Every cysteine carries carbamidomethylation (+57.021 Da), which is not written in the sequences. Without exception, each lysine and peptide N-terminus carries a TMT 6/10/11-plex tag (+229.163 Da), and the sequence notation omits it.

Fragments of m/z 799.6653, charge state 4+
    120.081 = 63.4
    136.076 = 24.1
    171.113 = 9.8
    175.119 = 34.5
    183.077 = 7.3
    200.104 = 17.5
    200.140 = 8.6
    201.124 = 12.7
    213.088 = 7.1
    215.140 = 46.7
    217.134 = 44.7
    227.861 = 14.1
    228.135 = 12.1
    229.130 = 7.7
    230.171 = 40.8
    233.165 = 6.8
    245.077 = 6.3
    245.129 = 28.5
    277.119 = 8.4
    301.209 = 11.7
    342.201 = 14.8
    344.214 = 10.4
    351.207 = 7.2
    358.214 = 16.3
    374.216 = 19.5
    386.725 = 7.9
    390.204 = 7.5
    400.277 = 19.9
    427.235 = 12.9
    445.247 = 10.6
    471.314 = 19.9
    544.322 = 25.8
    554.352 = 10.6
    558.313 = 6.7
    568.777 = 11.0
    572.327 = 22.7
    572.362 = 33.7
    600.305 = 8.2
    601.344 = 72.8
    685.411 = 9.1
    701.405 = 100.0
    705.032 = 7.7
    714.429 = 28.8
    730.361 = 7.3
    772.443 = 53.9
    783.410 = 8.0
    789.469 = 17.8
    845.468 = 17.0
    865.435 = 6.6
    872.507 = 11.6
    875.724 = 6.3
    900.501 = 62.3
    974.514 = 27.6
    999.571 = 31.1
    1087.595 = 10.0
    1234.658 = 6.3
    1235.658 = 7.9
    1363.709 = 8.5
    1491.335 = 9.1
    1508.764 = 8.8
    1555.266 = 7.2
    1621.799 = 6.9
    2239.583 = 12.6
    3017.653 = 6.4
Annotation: {"y1": 175.119, "y4": 374.216, "y6": 544.322, "y7": 601.344, "y8": 714.429, "y9": 845.468, "y10": 974.514, "y11": 1087.595, "y12": 1234.658, "y13": 1363.709, "y16": 1621.799, "b1": 301.209, "b2": 400.277, "b3": 471.314, "b4": 572.362, "b5": 701.405, "b6": 772.443, "b7": 900.501, "b8": 999.571, "y2-17": 229.130, "b4-18": 554.352, "a7": 872.507, "VA internal": 171.113, "AQ internal": 200.104, "QV-28 internal": 200.140, "LS internal": 201.124, "PF-28 internal": 217.134, "QV internal": 228.135, "PF internal": 245.129, "EF internal": 277.119, "PFL internal": 358.214, "EFI internal": 390.204, "PFLS internal": 445.247, "imm F": 120.081, "cleaved tag": 230.171, "y12 iso1": 1235.658}
Leading candidate: AVATEAQVPFLSMNGSEFIEMIGGLGAAR 0.99
Modified residues: only the fixed ones | Molecular formula: C138[13C]4H228N35[15N]O43S2 | Precursor mass error: +0.4 ppm | Intensity explained: 74% | Backbone bonds with an ion: 19 of 28 | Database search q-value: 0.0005 | Source protein: EG:100G10.7 protein (Spg7, O76867) | Location: 393-421 | Protein's organism: Drosophila melanogaster | Observed mass: 3194.632 Da | Residues whose order the peaks leave open: P9-M13, N14-S16, G24-L25, G26-A28

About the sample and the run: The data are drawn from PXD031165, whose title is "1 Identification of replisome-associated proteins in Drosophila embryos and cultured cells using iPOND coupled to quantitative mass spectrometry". Taxonomy: Drosophila melanogaster. Sample details: extract: iPOND streptavidin pull-down of EdU-labelled nascent chromatin; multiplexed conditions: EdU pulse and thymidine chase replicates. Protease used: trypsin. Acquired with HCD fragmentation.